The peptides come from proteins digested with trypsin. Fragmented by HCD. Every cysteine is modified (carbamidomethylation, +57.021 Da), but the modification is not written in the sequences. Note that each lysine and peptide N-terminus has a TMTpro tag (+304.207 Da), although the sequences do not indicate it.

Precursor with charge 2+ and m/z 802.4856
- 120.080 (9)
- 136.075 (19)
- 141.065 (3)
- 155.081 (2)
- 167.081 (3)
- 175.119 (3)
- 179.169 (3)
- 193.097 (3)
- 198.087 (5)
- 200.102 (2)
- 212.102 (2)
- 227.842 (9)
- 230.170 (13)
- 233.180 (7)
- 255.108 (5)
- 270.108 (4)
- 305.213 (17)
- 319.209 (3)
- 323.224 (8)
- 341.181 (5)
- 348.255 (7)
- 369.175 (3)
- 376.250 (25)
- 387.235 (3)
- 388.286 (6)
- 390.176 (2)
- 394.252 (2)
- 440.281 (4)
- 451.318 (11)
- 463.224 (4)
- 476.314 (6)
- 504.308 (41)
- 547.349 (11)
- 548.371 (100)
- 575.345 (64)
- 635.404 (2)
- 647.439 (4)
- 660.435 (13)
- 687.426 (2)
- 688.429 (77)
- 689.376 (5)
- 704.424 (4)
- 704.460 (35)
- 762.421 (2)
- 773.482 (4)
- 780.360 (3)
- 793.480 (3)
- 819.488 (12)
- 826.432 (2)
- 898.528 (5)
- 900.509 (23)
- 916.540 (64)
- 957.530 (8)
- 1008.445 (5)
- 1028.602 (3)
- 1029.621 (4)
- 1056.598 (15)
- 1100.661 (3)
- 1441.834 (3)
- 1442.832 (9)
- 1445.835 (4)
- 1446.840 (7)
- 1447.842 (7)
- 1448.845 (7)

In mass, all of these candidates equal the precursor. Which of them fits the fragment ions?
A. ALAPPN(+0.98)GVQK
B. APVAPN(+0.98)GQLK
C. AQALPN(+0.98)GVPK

AQALPN(+0.98)GVPK (C). Number of matched b and y ions: 2 for A, 2 for B and 15 for C.

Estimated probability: 99%
Peak identities:
200.102  int. QA
270.108  int. PN(+0.98)G
305.213  cleaved tag
348.255  a1
369.175  int. PN(+0.98)GV
376.250  b1
451.318  y1
476.314  a2
504.308  b2
547.349  a3
548.371  y2
575.345  b3
647.439  y3
660.435  a4
688.429  b4
704.460  y4
793.480  parent-H2O++
819.488  y5
900.509  b6
916.540  y6
957.530  b7
1028.602  a8
1029.621  y7
1056.598  b8
1100.661  y8